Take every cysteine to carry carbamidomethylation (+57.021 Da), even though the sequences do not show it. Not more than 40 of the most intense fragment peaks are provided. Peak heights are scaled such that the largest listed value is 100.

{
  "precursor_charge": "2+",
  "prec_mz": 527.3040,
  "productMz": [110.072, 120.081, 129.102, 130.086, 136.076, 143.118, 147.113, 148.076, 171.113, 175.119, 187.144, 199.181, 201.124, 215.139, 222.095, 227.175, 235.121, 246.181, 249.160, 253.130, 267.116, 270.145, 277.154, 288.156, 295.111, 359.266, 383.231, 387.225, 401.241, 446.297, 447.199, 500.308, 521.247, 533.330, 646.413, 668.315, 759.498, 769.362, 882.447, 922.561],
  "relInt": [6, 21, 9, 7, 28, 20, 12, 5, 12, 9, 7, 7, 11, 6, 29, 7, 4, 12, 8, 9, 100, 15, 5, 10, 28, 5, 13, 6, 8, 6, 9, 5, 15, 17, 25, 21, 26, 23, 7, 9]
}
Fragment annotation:
y_1 +K 147.113
y_2 +V 246.181
y_3 +L 359.266
y_4 +S 446.297
y_5 +S 533.330
y_6 +L 646.413
y_7 +I 759.498
y_8 +Y 922.561
b_2 +MY 295.111
y_1-H2O 129.102
y_1-NH3 130.086
y_4-NH3++ 215.139
a_2 267.116
IL-CO internal 199.181
LS internal 201.124
IL internal 227.175
YI-CO internal 249.160
LSS-H2O internal 270.145
YI internal 277.154
LSS internal 288.156
SSLV internal 387.225
ILSS internal 401.241
Y immonium 136.076
Likeliest peptide: MYILSSLVK (0.99)
Modifications: none
Bonds covered: 8 of 8
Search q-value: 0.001
Protein match: CDGSH iron-sulfur domain-containing protein 2 homologue (LOC118268411, A0A2H1VQV6)
Position in protein: 1-9
Species: Spodoptera frugiperda

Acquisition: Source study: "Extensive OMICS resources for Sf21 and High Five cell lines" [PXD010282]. The study's record names Spodoptera frugiperda and Trichoplusia ni. Conditions of this sample: strain: Sf21; material: cells; extract: tryptic peptides, high pH reversed-phase prefractionated; method: MaxQuant Andromeda peak list, HCD FTMS. Digestion was done with trypsin. Charge deconvolution was applied to those fragments whose charge was readable.